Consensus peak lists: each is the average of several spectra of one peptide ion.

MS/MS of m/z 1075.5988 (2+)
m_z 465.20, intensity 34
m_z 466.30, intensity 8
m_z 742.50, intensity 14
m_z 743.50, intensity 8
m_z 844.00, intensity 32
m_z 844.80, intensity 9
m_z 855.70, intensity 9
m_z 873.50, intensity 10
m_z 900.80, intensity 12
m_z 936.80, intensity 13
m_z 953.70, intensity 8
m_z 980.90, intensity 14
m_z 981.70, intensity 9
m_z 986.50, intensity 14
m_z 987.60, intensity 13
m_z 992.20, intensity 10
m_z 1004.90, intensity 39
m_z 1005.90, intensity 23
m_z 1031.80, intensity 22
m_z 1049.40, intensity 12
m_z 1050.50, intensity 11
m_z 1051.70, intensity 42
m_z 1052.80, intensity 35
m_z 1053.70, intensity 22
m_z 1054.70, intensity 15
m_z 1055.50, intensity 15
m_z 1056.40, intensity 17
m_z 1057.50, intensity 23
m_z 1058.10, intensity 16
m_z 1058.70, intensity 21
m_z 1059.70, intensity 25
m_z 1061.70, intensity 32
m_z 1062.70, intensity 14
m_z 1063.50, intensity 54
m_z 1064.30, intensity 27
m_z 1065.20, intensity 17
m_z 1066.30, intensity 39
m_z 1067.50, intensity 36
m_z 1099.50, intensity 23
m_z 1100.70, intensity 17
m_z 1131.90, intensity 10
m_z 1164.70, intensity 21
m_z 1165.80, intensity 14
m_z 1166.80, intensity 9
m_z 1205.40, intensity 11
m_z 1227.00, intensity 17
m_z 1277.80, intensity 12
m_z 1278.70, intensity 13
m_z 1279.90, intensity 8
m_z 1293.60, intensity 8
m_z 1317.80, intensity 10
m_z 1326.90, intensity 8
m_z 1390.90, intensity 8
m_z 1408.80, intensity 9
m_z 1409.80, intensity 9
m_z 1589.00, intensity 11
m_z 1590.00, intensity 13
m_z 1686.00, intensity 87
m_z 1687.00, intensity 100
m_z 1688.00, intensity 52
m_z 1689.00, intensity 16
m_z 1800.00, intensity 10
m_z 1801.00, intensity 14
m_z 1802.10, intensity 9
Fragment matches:
| m/z | ion |
|---|---|
| 465.20 | b5 |
| 466.30 | b5 iso1 |
| 742.50 | y6 or b8-H2O |
| 873.50 | b9 |
| 900.80 | y16^2 |
| 986.50 | b10 |
| 1004.90 | y18^2 |
| 1051.70 | y9 |
| 1052.80 | y9 iso1 |
| 1066.30 | parent-H2O^2 |
| 1099.50 | b11 |
| 1100.70 | b11 iso1 |
| 1164.70 | y10 |
| 1165.80 | y10 iso1 |
| 1277.80 | y11 |
| 1278.70 | b13-NH3 |
| 1390.90 | y12 |
| 1408.80 | b14 |
| 1409.80 | b14 iso1 |
| 1589.00 | y14 |
| 1590.00 | y14 iso1 |
| 1686.00 | y15 |
| 1687.00 | y15 iso1 |
| 1800.00 | y16 |
| 1801.00 | y16 iso1 |
Likeliest peptide: AAHANPPTLLLPVIHMLEGR
Estimated confidence: near certain, 99%
Also possible: -
Theoretical neutral mass: 2149.1830 Da; Cleavages seen: 9 of 19; Order not fixed by the main ion series: H3-A4, P7-T8, P12-I14, H15-R20

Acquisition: Species sampled: Rattus norvegicus. Fragmentation | CID. Fragment m/z values are accurate only to about 0.5.